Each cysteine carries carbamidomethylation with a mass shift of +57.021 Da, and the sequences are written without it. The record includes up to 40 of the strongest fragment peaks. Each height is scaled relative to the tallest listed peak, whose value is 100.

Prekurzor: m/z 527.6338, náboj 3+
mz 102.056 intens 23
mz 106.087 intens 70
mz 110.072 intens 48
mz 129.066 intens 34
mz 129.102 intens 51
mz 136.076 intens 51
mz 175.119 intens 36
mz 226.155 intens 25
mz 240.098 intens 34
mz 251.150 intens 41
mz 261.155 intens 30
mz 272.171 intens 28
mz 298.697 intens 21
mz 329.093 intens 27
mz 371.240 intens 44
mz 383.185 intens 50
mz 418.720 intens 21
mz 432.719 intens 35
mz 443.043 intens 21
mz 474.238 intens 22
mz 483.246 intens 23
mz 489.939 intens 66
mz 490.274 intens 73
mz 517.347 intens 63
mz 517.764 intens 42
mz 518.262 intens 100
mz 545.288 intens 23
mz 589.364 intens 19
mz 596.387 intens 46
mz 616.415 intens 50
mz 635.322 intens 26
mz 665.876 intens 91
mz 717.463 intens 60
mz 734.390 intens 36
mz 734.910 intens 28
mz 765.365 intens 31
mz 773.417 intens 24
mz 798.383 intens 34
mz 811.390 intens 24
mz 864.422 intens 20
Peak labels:
517.347,y(4)
616.415,y(5) +V
717.463,y(6) +T
665.876,y(11)++
489.939,y(12)+++ +H
251.150,b(2) +LH
261.155,b(4)++ +NR
765.365,b(6) +DE
383.185,b(6)++
864.422,b(7) +V
432.719,b(7)++
483.246,b(8)++ +T
129.102,y(1)-H2O
474.238,b(8)-H2O++
371.240,internal TLR
102.056,imm(E)
110.072,imm(H)
490.274,y(12)+++ M+1
Proposed sequence: LHNRDEVTVTLRK (99%)
Modifications: none
Mass error: +0.1 ppm
Explained intensity: 52%
Protein match: DNA-directed RNA polymerase subunit alpha (rpoA, Q2SU53)
Location: 89-101
Taxon: Burkholderia thailandensis
Precursor neutral mass: 1579.880 Da

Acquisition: The study covers Homo sapiens and Burkholderia thailandensis. Sample details: extract: total lysate (input); fraction: gel band 10. The digesting enzyme was trypsin. Analysis was carried out on Q Exactive.